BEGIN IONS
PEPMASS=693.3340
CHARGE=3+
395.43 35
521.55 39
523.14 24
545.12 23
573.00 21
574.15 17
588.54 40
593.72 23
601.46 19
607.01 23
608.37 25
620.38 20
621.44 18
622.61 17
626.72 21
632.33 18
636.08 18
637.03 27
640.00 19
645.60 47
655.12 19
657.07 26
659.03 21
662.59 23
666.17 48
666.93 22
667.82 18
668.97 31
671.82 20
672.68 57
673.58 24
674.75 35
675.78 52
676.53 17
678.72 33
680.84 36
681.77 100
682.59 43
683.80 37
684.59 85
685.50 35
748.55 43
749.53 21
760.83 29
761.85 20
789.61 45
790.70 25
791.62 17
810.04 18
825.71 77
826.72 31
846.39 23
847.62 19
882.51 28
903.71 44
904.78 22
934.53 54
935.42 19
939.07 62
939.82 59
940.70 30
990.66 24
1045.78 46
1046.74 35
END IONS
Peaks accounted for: 789.61 y7; 903.71 y9 +GG; 990.66 y10 +S; 666.17 y13(2+) +PNE; 748.55 b6; 545.12 b9(2+) +PNE; 588.54 b10(2+) +S; 645.60 b12(2+) +GG; 882.51 b16(2+); 749.53 b6 isotope; 790.70 y7 isotope; 904.78 y9 isotope
Best candidate: KPDM[+15.9949]FLPNESGGPVYDPAK
Confidence: 90%
Modified residues: oxidation on M4 | Formula: C93H140N22O30S | Mass error: -1.2 ppm | Share of listed intensity explained: 20% | Bond coverage: 5 of 18 | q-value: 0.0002

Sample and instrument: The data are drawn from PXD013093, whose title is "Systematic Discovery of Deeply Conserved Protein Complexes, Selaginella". The sample comes from Selaginella moellendorffii. Conditions of this sample: run type: fraction series; material: green tissue; extract: native protein extract, size exclusion chromatography; fraction: SEC fraction 05. The digest was prepared with trypsin. The measurements were made on Orbitrap Fusion Lumos. MS2 resolution: low (0.5 m/z tolerance).